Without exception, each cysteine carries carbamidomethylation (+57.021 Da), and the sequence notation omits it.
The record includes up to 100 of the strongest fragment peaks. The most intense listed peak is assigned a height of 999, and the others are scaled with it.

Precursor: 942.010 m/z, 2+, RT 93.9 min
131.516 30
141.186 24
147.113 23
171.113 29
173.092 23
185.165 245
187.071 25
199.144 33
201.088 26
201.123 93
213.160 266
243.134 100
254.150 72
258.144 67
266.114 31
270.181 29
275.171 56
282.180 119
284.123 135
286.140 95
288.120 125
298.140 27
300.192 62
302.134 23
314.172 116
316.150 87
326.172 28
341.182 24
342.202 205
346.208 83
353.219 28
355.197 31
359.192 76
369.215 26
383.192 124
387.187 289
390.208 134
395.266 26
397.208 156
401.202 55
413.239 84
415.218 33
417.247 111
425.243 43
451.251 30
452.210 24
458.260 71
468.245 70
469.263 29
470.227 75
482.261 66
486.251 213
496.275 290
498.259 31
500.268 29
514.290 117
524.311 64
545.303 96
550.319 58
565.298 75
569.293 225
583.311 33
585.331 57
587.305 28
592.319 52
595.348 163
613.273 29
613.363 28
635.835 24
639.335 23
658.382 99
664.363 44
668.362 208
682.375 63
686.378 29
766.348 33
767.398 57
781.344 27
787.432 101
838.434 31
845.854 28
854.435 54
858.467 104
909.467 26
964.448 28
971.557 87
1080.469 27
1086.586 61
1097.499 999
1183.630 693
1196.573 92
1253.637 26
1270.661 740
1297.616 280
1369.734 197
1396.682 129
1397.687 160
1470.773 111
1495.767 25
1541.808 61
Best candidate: VLEATVSPDLAELQAAQK (0.99)
Mods: none
Calculated monoisotopic mass: 1882.0048 Da
Bond coverage: 16 of 17
From protein: Importin N-terminal domain-containing protein (NEMVEDRAFT_v1g182805, A7RWP4)
Protein positions: 6-23
Species: Nematostella vectensis
Precursor neutral mass: 1882.005 Da
Interpreted peaks:
y1: 147.113
internal AT: 173.092
a2: 185.165
internal EA: 201.088
b2: 213.160
internal LE: 243.134
y2-17: 258.144
y2: 275.171
internal EAT-18: 284.123
internal EAT: 302.134
internal LEA: 314.172
internal PDL: 326.172
b3: 342.202
y3: 346.208
internal ATVS: 359.192
internal PDLA: 397.208
internal EATV: 401.202
b4: 413.239
internal LEAT: 415.218
y4: 417.247
b5-18: 496.275
b5: 514.290
y5: 545.303
y11-18^2: 583.311
y11^2: 592.319
b6-18: 595.348
y12^2: 635.835
internal PDLAEL: 639.335
y6: 658.382
b7-18: 682.375
y7: 787.432
y8: 858.467
y9: 971.557
y10: 1086.586
y11: 1183.630
y12-17: 1253.637
y12: 1270.661
y13: 1369.734
y14: 1470.773
y15: 1541.808
Probably mixed in: VTDAVVTVPAYFNDSQR, 2+, precursor 941.47. Ions: b2 201.123, b3 316.150, b4 387.187, y3 390.208, y6 766.348, y9 1097.499, y10 1196.573, y11 1297.616, y12 1396.682

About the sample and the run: Derived from Nematostella vectensis. The proteins had been digested by trypsin. Which instrument and fragmentation? Q Exactive and HCD.